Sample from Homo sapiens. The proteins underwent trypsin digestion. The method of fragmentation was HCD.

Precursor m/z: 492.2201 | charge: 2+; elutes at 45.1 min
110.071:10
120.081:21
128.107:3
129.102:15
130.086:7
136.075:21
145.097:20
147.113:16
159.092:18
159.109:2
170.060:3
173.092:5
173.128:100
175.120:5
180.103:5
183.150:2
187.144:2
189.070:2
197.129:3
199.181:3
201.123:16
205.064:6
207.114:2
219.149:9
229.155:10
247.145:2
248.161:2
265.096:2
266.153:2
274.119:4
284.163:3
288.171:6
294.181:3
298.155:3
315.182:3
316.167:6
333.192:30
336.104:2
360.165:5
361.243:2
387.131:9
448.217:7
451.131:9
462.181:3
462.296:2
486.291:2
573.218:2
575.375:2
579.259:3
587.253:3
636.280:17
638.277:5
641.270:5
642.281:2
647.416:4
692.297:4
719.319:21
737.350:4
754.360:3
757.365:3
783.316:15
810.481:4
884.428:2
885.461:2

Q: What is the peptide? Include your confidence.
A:
- SLM(ox)GMDWK [confident, 99%]

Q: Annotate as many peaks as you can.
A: y1-H2O (129.102), y1-NH3 (130.086), y1 (147.113), imm(W) (159.092), a2 (173.128), internal-GM (189.070), b2 (201.123), internal-M(ox)G (205.064), b3-CH4SO (284.163), y2-H2O (315.182), y2-NH3 (316.167), y2 (333.192), internal-M(ox)GM (336.104), y3 (448.217), internal-M(ox)GMD (451.131), y4 (579.259), b6-CH4SO (587.253), y5 (636.280), y6-CH4SO (719.319), y6 (783.316)